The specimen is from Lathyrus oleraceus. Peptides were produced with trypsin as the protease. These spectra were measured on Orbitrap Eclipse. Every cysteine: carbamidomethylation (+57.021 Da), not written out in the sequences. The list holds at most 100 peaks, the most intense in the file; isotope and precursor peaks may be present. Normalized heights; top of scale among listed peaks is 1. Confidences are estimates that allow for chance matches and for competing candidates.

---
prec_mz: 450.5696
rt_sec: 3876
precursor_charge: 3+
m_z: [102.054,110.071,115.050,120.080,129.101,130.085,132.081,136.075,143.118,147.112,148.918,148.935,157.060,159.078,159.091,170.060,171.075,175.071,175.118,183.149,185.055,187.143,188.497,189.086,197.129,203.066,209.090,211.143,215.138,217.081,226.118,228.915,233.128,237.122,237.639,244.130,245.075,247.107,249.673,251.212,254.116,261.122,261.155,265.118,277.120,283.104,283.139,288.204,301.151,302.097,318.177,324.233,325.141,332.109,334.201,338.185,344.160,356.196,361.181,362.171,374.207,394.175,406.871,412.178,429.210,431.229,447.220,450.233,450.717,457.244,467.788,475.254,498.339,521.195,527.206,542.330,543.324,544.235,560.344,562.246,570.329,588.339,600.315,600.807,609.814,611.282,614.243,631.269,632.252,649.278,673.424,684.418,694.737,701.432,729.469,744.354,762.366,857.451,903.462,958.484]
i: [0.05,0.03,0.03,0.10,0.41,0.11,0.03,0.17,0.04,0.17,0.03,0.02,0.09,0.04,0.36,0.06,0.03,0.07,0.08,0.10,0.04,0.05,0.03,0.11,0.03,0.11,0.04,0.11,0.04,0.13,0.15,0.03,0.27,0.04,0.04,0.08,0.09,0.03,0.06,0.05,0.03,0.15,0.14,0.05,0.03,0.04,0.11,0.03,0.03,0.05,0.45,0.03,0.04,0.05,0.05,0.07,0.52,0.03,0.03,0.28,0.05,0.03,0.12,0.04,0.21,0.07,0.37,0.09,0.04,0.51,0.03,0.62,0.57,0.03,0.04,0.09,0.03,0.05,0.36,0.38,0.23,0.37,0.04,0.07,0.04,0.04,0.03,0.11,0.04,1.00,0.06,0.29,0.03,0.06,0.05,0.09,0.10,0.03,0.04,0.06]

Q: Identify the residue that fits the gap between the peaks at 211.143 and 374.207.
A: Observed 163.064, residue mass 163.063, matched to tyrosine (Y).

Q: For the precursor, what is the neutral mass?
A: In daltons, 1348.687, from (m/z − 1.00728) × 3.

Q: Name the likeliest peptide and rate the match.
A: LPYTLLSDEGNK
Assignment confidence: confident

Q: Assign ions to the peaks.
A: E immonium = 102.054; y1-H2O = 129.101; y1-NH3 = 130.085; Y immonium = 136.075; y1 = 147.112; internal SD-CO = 175.071; a2 = 183.149; internal SD-H2O = 185.055; internal TL-CO = 187.143; internal TL-H2O = 197.129; internal SD = 203.066; b2 = 211.143; internal TL = 215.138; internal DE-CO = 217.081; internal PY-CO = 233.128; internal YT-CO = 237.122; y2-NH3 = 244.130; internal DE = 245.075; internal YT-H2O = 247.107; internal PY = 261.122; y2 = 261.155; internal YT = 265.118; y3-NH3 = 301.151; internal DEG = 302.097; y3 = 318.177; y6++ = 325.141; internal SDE = 332.109; internal PYT-H2O = 344.160; b3-H2O = 356.196; internal PYT = 362.171; b3 = 374.207; y4-H2O = 429.210; y4 = 447.220; b4-H2O = 457.244; b4 = 475.254; y5-H2O = 544.235; a5 = 560.344; y5 = 562.246; b5-H2O = 570.329; b5 = 588.339; y6-H2O = 631.269; y6-NH3 = 632.252; y6 = 649.278; y7-H2O = 744.354; y7 = 762.366; y9-H2O = 958.484

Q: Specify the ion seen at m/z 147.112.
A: The identity of the m/z 147.112 peak is y1: the last residue (K), charge 1+.

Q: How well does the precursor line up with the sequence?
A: Calculated m/z: 450.5698; error: -0.4 ppm.

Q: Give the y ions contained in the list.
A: y1, y2, y3, y4, y5, y6 and y7.

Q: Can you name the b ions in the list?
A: b2, b3, b4 and b5.